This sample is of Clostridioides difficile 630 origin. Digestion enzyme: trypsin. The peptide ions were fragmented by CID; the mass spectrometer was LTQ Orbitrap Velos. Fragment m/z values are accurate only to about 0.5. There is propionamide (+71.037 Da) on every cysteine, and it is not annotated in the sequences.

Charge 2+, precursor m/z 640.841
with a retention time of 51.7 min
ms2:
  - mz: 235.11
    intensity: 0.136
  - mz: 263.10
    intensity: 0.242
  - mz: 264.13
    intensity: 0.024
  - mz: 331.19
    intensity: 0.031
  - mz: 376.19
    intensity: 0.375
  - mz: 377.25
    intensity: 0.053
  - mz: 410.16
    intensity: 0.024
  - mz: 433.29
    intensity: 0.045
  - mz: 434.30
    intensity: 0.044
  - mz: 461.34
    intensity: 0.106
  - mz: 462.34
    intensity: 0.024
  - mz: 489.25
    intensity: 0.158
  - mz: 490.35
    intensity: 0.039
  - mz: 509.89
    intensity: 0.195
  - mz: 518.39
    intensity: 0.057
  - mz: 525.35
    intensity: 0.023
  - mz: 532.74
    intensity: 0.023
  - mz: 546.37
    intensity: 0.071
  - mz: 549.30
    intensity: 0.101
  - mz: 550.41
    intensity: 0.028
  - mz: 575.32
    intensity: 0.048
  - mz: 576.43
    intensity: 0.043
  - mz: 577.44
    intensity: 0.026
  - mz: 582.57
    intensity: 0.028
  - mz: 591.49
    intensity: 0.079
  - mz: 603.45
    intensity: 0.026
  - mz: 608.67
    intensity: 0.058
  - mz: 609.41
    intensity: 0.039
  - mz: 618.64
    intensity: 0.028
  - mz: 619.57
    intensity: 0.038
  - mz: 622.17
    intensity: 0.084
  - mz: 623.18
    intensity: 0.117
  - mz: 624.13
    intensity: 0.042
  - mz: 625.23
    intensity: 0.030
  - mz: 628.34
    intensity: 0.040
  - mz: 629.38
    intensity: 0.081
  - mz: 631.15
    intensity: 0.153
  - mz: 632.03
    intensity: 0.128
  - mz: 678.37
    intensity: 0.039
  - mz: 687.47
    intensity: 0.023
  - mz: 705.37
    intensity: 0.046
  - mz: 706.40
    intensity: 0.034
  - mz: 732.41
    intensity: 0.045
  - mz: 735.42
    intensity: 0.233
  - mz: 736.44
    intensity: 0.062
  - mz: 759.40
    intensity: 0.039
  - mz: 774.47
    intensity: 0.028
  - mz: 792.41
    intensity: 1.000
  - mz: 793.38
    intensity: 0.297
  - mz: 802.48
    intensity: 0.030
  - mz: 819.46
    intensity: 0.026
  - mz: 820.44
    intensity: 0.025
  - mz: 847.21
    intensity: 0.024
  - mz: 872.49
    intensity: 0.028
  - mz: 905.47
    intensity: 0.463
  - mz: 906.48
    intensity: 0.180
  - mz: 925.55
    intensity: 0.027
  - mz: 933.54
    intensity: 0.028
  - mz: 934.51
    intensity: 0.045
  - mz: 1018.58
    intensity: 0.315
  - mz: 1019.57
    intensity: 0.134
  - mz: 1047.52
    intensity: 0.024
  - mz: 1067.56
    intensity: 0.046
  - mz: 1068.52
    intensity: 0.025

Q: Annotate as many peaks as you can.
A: 434.30: y4 | 549.30: y5 +D | 678.37: y6 +E | 735.42: y7 +G | 792.41: y8 +G | 905.47: y9 +I | 1018.58: y10 +L | 509.89: y10++ | 263.10: b2 +VY | 376.19: b3 +L | 489.25: b4 +I | 546.37: b5 +G | 603.45: b6 +G | 732.41: b7 +E | 934.51: b9 +DS | 1047.52: b10 +L | 774.47: y8-H2O | 235.11: a2 | 461.34: a4 | 518.39: a5 | 819.46: a8 | 377.25: b3 isotope | 490.35: b4 isotope | 550.41: y5 isotope | 736.44: y7 isotope | 793.38: y8 isotope | 906.48: y9 isotope | 1019.57: y10 isotope

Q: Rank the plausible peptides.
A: VYLIGGEDSLSK, 85%; VYIIGGESSIDK, 15%

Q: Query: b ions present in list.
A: b2, b3, b4, b5, b6, b7, b9 and b10.

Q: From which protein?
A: Cell surface protein (cwp84, A0AAX3H291), residues 579 to 590.

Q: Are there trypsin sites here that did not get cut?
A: No, none.